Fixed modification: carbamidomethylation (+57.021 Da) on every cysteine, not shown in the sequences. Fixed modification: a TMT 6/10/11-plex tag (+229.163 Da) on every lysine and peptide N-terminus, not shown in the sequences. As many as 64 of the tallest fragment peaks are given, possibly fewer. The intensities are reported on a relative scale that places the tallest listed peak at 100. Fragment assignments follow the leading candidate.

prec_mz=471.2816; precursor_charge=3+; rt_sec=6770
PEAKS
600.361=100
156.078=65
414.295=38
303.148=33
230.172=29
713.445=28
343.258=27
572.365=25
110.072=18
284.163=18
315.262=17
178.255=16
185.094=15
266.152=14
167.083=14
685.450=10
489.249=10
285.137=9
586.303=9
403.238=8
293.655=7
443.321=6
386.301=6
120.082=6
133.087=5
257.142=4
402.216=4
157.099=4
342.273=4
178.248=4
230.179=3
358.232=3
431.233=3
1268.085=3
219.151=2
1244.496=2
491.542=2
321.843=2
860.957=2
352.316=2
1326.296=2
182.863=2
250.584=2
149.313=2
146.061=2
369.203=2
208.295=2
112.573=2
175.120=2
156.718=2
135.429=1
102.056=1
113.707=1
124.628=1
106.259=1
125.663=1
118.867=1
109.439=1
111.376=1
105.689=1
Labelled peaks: immonium E 102.056, immonium H 110.072, immonium F 120.082, y1 156.078, int PS-28 157.099, int PS-18 167.083, int PS 185.094, cleaved tag 230.172, int PSV-18 266.152, int PSV 284.163, y2-18 285.137, y5^2+ 293.655, y2 303.148, a1 315.262, b1 343.258, a2 386.301, y3 402.216, b2 414.295, int PSVF 431.233, a3 443.321, y4 489.249, a4 572.365, y5 586.303, b4 600.361, a5 685.450, b5 713.445
What it could be:
- IAGELLPSVFH 0.99
Mods: only the fixed ones
Calculated monoisotopic mass: 1410.8074 Da
Precursor mass error: +11.0 ppm
Share of listed intensity explained: 85%
Taxon: Desulfitobacterium hafniense
Measured neutral mass: 1410.823 Da
Cleavage: one end was not made by the enzyme
Order taken from the database: G3-E4

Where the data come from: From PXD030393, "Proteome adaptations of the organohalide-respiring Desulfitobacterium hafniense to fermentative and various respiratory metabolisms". The specimen is from Desulfitobacterium hafniense DCB-2. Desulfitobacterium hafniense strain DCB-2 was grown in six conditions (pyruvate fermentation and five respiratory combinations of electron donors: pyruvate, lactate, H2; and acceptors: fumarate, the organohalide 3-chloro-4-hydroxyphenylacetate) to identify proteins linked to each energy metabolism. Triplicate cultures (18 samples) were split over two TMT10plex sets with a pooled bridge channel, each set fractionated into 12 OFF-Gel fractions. Proteolytic enzyme: trypsin. Spectra were acquired by HCD fragmentation; the instrument was Orbitrap Fusion Lumos.